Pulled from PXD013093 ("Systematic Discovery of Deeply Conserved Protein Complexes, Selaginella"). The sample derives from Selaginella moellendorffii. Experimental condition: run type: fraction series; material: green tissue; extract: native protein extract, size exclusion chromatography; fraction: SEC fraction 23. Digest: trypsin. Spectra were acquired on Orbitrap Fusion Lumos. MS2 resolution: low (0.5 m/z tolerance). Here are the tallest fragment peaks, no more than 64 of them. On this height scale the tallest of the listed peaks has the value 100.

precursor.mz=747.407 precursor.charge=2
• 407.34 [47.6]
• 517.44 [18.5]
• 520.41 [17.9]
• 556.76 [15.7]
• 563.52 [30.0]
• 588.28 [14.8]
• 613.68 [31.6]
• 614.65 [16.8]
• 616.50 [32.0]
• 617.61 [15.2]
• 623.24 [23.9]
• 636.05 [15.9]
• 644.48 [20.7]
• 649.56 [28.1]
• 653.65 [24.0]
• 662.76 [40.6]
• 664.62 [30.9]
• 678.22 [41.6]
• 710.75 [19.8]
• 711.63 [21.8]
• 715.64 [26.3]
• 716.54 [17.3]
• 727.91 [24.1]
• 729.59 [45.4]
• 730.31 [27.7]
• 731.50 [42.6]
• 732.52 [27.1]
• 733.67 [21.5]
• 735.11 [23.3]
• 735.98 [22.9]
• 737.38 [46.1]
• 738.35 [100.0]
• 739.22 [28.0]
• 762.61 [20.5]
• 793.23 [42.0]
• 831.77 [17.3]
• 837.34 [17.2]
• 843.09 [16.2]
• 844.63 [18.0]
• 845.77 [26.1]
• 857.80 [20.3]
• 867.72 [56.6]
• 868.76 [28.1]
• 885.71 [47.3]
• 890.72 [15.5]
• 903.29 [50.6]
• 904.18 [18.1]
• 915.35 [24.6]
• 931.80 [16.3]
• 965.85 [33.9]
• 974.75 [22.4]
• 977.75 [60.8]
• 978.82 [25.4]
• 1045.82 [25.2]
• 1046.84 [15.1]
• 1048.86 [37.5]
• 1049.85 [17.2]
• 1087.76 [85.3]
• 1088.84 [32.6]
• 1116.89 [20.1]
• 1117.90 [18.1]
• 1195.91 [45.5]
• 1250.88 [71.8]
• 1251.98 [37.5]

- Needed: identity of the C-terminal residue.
  That is lysine (K).

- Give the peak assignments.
  y3 = 407.34, y4 = 520.41, y5 = 649.56, y6 = 762.61, y7 = 890.72, y8 = 977.75, y9 = 1048.86, y10 = 1195.91, y11++ = 662.76, b5 = 517.44, b8 = 845.77, b9 = 974.75, b10 = 1087.76, b11 = 1250.88, prec-H2O++ = 738.35, y8 M+1 = 978.82, y9 M+1 = 1049.85, b10 M+1 = 1088.84, b11 M+1 = 1251.98

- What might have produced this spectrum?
  VAQFASQLELYPK
Est. probability: 99%

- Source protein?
  Uncharacterized protein (SELMODRAFT_233613, D8SC24), residues 157 to 169; it is shared, with other genes numbering 1.

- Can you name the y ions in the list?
  y3, y4, y5, y6, y7, y8, y9, y10 and y11.

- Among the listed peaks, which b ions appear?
  b5, b8, b9, b10 and b11.

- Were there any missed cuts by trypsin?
  Missed sites: 0.